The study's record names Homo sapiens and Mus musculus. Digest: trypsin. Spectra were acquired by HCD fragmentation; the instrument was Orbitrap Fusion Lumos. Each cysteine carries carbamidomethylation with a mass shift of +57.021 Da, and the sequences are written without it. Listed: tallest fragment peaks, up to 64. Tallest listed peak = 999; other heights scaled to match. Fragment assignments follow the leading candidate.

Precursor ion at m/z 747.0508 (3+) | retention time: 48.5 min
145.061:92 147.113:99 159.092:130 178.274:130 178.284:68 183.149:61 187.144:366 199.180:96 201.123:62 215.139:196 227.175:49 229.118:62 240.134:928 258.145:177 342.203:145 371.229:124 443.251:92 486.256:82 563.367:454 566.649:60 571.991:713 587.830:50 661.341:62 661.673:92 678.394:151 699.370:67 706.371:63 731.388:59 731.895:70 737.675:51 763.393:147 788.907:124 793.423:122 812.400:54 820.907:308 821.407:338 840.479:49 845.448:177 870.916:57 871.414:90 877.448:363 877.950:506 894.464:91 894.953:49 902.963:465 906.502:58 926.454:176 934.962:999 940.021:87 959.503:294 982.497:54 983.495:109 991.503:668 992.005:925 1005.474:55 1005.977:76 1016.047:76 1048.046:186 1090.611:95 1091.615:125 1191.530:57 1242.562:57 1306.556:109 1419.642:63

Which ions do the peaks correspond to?
147.113: y1 +K; 563.367: y4 +FRI; 678.394: y5 +D; 793.423: y6 +D; 906.502: y7 +L; 706.371: y11^2+; 763.393: y12^2+ +N; 820.907: y13^2+ +D; 877.448: y14^2+ +I; 934.962: y15^2+ +D; 991.503: y16^2+ +L; 661.341: y16^3+; 1048.046: y17^2+ +L; 145.061: b1 +(carb)-T; 258.145: b2 +L; 371.229: b3 +L; 486.256: b4 +D; 788.907: y13-CH4SO^2+; 812.400: y13-NH3^2+; 845.448: y14-CH4SO^2+; 902.963: y15-CH4SO^2+; 926.454: y15-NH3^2+; 959.503: y16-CH4SO^2+; 982.497: y16-H2O^2+; 1016.047: y17-CH4SO^2+; 240.134: b2-H2O; 187.144: internal TL-CO; 199.180: internal LL-CO; 201.123: internal LD-CO; 215.139: internal TL; 227.175: internal LL; 229.118: internal LD; 342.203: internal LLD; 661.673: y16^3+ M+1; 821.407: y13^2+ M+1; 877.950: y14^2+ M+1; 992.005: y16^2+ M+1

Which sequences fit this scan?
(carb)-TLLDIDNTRM(ox)TLDDFRIK (prob. 90%)